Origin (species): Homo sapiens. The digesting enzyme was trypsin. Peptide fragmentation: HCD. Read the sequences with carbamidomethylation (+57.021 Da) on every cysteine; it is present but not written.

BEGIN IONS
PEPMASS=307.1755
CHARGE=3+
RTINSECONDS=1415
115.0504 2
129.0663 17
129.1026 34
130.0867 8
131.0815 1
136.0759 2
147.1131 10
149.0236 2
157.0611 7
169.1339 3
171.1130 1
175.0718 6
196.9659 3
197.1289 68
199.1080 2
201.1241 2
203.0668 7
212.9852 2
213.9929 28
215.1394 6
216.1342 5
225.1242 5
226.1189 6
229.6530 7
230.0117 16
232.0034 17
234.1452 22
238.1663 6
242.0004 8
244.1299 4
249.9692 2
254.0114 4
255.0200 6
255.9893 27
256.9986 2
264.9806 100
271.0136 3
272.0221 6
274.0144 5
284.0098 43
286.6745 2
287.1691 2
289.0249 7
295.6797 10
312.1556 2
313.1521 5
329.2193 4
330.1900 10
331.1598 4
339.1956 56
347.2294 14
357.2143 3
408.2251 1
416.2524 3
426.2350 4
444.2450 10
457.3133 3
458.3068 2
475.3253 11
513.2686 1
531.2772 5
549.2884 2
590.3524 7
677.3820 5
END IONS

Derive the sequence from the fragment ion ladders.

The neutral mass of the precursor (m/z 307.1755, 3+) is 918.505 Da.

y series (read from the C-terminus; start 19.018, water plus a proton):
y1 147.1131: +128.0953 = K
y2 234.1452: +87.0321 = S
y3 347.2294: +113.0842 = L/I
y4 475.3253: +128.0959 = K
y5 590.3524: +115.0271 = D
y6 677.3820: +87.0296 = S
MH+ exceeds the last y ion by 242.13, corresponding to a gap that fits E + L/I, or K + N (order open)

These steps get as far as <gap 242.13>SDKLSK, leaving the gaps open. Any L could be I.

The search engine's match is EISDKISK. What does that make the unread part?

EI accounts for the 242.13 gap (calc. 242.127).
Whole peptide: calculated 918.502 Da, measured 918.505.

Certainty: 99%
Fragment assignments: y1-H2O (129.1026); y1-NH3 (130.0867); y1 (147.1131); a2 (215.1394); y2-H2O (216.1342); b2-H2O (225.1242); y4-NH3++ (229.6530); y2 (234.1452); y4++ (238.1663); y5-H2O++ (286.6745); y5-NH3++ (287.1691); y5++ (295.6797); b3-H2O (312.1556); int. SDK-H2O (313.1521); y3-H2O (329.2193); y6-H2O++ (330.1900); int. SDK (331.1598); y6++ (339.1956); y3 (347.2294); int. DKI (357.2143); int. ISDK (444.2450); y4-H2O (457.3133); y4 (475.3253); y5 (590.3524); y6 (677.3820)